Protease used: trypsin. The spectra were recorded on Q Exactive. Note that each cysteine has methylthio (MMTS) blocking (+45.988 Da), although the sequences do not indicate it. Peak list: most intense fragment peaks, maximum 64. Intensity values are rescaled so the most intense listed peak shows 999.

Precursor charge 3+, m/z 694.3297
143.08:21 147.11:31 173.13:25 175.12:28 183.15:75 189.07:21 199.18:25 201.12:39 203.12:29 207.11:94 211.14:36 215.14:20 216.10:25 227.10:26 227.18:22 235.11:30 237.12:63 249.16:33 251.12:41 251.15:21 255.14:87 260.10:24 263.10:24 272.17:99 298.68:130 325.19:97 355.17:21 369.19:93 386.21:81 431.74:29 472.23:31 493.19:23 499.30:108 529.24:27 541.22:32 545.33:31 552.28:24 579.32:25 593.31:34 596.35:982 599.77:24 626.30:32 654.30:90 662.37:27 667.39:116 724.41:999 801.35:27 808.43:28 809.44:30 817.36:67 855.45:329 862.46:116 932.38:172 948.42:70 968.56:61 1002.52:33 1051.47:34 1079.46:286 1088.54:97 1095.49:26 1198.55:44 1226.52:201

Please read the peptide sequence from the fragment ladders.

Charge 3+ and m/z 694.3297 put the neutral mass of the precursor at 2079.967 Da.

y ladder (C-terminus first), start = water + proton (19.018):
y1 175.12: +156.10 = R
y2 272.17: +97.05 = P
y3 386.21: +114.04 = N
y4 499.30: +113.09 = L/I
y5 596.35: +97.05 = P
y6 667.39: +71.04 = A
y7 724.41: +57.02 = G
y8 855.45: +131.04 = M
y9 1002.52: +147.07 = F
MH+ exceeds the last y ion by 1078.45, corresponding to residues not identified by this step

The b-ion series, read from the N-terminus, with a start of 1.007 (one proton):
b(n) 541.22: +540.21 = residues not identified by this step
b(n) 654.30: +113.08 = L/I
b(n) 817.36: +163.06 = Y
b(n) 932.38: +115.02 = D
b(n) 1079.46: +147.08 = F
b(n) 1226.52: +147.06 = F

That gives {540.21}LYDFFMGAPLNPR; these steps do not settle the rest. Any L could be I.

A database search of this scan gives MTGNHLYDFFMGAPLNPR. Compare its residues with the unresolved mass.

540.21: MTGNH, 540.211 by calculation
Peptide mass: 2079.966 Da (calculated).

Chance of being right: 99%
Peak identities:
m/z 724.41: y7
m/z 596.35: y5
m/z 855.45: y8
m/z 1079.46: b9
m/z 1226.52: b10
m/z 932.38: b8
m/z 298.68: y5²⁺
m/z 667.39: y6
m/z 499.30: y4
m/z 272.17: y2
m/z 325.19: internal PLN
m/z 369.19: y3-NH3
m/z 654.30: b6
m/z 255.14: y2-NH3
m/z 386.21: y3
m/z 183.15: internal PL-CO
m/z 817.36: b7
m/z 211.14: internal PL
m/z 1051.47: a9
m/z 1002.52: y9
m/z 541.22: b5
m/z 235.11: internal DF-CO
m/z 175.12: y1
m/z 529.24: internal HLYD
m/z 579.32: y5-NH3
m/z 263.10: internal DF
m/z 260.10: internal MGA
m/z 189.07: internal MG
m/z 251.15: internal HL